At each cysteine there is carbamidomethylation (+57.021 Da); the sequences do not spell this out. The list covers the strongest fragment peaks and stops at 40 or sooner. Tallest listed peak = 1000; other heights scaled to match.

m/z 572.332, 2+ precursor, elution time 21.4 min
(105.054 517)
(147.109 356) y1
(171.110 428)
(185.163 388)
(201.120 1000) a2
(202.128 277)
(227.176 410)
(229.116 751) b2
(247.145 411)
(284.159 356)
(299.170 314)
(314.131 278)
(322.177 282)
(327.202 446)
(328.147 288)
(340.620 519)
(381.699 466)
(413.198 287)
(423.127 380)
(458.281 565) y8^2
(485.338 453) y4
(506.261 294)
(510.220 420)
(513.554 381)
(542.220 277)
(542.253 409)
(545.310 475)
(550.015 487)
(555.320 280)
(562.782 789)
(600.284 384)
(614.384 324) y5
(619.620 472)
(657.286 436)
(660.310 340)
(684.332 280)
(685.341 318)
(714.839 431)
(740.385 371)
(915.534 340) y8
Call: DLSTIEPLKK 45% / DISTLEPLKK 45%
The I/L forms fit the peaks equally well.

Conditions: Organism of origin: Homo sapiens. Experimental condition: strain: HepaRG; material: differentiated HepaRG cells. Digestion was done with trypsin. MS used: 6550 iFunnel Q-TOF LC/MS.